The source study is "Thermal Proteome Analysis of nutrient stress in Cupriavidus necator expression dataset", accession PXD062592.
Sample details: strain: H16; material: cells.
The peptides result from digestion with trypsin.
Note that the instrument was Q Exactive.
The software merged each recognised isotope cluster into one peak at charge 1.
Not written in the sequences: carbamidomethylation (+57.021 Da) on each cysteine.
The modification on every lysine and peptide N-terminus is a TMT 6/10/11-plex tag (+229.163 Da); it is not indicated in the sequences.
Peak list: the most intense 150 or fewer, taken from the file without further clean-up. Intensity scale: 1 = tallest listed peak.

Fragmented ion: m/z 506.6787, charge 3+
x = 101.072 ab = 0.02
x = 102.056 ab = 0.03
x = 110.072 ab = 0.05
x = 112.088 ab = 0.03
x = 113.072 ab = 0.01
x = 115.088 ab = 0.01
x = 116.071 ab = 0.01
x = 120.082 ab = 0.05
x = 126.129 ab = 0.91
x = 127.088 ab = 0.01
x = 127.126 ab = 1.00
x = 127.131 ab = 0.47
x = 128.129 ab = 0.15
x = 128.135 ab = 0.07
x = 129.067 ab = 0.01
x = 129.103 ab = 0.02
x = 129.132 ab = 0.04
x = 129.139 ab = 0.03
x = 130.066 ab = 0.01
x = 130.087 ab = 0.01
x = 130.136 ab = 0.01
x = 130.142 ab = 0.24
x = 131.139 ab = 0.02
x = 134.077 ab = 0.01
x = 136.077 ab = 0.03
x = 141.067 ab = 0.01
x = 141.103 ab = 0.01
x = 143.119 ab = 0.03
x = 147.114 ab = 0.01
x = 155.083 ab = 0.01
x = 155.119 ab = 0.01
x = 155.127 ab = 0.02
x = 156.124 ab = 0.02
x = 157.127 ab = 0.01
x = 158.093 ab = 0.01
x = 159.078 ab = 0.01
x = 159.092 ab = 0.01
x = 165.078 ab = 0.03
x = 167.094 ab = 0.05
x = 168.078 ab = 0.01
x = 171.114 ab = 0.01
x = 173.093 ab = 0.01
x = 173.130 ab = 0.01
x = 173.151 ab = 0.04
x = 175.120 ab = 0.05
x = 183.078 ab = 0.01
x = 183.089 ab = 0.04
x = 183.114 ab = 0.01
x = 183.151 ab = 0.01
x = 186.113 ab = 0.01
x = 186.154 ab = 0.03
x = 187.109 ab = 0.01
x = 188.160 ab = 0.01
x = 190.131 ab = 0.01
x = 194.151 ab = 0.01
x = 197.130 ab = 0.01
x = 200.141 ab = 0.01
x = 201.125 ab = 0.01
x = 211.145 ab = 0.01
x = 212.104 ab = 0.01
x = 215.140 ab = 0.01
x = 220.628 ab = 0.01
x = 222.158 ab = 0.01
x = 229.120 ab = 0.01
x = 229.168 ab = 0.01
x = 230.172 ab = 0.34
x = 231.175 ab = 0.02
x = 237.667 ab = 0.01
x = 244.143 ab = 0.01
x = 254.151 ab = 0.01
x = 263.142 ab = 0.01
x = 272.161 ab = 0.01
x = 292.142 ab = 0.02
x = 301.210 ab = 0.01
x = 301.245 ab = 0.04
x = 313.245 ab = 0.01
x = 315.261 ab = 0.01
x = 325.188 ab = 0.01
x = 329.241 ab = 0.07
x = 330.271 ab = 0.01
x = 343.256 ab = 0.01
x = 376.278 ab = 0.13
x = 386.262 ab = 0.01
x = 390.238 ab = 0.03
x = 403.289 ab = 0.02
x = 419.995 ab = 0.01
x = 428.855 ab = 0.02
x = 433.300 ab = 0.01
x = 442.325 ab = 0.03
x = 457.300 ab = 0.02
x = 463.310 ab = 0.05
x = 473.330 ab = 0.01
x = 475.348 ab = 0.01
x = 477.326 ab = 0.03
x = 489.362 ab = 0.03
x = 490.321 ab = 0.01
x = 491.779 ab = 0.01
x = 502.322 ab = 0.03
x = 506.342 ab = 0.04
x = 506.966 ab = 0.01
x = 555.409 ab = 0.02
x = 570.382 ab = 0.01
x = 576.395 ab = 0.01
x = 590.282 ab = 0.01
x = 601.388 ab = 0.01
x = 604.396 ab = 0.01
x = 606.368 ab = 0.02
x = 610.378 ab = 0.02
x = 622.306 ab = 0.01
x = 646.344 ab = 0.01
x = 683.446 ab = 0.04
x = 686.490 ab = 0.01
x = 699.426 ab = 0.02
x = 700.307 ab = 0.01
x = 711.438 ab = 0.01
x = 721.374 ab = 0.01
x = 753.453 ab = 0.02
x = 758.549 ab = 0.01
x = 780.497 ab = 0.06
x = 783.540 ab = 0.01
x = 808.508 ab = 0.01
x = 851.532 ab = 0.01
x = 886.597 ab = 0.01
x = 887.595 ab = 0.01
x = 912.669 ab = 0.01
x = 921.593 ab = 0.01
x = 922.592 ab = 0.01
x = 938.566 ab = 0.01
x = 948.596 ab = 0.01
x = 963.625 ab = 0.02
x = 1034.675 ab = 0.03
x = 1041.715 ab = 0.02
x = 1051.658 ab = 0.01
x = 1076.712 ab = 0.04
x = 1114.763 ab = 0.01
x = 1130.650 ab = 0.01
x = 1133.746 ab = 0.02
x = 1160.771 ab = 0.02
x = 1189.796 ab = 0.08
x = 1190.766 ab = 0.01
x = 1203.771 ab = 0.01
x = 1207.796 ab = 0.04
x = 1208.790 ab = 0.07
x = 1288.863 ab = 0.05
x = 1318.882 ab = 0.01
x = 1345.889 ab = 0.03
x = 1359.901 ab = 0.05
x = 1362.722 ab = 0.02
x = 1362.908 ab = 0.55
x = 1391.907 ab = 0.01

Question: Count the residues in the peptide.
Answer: The peptide has 7 residues.

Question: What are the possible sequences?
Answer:
- VILKETK (confidence 99%)

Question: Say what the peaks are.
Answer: imm(E) at 102.06, reporter at 126.13, reporter at 127.13, reporter at 127.13, reporter at 128.13, reporter at 128.14, reporter at 129.13, reporter at 129.14, reporter at 130.14, reporter at 130.14, reporter at 131.14, whole tag at 230.17, whole tag+i at 231.18, a1 at 301.25, b1 at 329.24, y1 at 376.28, b2 at 442.33, y2 at 477.33, b3 at 555.41, y3 at 606.37, b4 at 912.67, y4 at 963.63, b5 at 1041.72, y5 at 1076.71, y6 at 1189.80

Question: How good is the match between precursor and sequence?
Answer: theoretical_mz=506.6793; error=-1.2 ppm.

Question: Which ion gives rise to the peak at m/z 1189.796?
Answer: m/z 1189.796 is due to y6, that is, the last 6 residues (ILKETK), charge 1+.

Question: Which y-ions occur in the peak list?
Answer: y1, y2, y3, y4, y5 and y6.